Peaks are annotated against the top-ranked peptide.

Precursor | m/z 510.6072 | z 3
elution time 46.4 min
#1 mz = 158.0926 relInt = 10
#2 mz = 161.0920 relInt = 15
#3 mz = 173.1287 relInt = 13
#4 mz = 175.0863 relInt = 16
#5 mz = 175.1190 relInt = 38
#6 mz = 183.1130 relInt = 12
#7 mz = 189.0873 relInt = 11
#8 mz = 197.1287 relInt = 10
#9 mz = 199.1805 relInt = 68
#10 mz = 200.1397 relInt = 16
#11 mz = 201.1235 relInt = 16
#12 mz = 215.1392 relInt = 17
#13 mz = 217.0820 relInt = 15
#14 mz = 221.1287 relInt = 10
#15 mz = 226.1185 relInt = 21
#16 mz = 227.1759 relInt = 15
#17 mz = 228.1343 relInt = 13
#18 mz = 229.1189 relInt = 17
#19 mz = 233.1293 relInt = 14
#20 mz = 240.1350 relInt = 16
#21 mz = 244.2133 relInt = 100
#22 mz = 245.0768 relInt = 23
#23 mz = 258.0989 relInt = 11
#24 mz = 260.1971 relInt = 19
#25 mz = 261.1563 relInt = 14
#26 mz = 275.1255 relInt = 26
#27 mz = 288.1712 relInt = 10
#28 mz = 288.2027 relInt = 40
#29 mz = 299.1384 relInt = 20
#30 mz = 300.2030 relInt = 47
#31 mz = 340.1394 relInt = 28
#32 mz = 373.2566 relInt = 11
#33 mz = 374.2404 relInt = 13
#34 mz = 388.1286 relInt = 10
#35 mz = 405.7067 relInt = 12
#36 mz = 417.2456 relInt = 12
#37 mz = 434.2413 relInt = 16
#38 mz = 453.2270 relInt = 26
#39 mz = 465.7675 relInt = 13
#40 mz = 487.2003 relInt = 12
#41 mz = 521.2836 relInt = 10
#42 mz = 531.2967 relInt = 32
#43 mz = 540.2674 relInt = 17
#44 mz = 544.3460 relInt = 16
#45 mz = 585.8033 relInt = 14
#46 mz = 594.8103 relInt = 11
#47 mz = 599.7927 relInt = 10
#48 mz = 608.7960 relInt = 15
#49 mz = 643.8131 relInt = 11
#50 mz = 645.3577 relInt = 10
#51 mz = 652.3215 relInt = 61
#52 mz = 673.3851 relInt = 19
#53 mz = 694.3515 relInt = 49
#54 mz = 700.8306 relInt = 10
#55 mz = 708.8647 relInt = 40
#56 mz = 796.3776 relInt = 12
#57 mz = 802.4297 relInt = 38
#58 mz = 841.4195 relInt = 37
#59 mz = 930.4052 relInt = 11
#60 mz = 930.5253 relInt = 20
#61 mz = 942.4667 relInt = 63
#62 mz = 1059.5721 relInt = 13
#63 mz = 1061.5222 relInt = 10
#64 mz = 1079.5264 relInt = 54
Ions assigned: y2 +IK 260.1971; y3 +N 374.2404; y5 +GI 544.3460; y6 +E 673.3851; y7 +E 802.4297; y8 +K 930.5253; y8++ 465.7675; y9 +E 1059.5721; y10++ +E 594.8103; y11++ +D 652.3215; y12++ +L 708.8647; b2 +IL 227.1759; y9-H2O++ 521.2836; y10-H2O++ 585.8033; y11-NH3++ 643.8131; a2 199.1805; LDEE internal 487.2003
Possible peptides:
* ILDEEKEEGINIK (99%)
Modified residues: none
Theoretical neutral mass: 1528.7985 Da
Error: +0.9 ppm
Share of listed intensity explained: 28%
Bond coverage: 10 of 12
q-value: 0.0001
Species: Entamoeba histolytica
Measured neutral mass: 1528.800 Da
Order not shown by the fragments: G9-I10, I12-K13

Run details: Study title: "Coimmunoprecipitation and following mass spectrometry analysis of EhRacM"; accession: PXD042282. The biological material was derived from Entamoeba histolytica HM-1:IMSS. Recorded for this sample: strain: HM-1:IMSS; material: trophozoites; genotype: HA-EhRacM overexpression; treatment: DSP crosslinking; medium: BIS medium; extract: anti-HA co-immunoprecipitation eluate. Proteolytic enzyme: trypsin. Instrument = Orbitrap Fusion Lumos.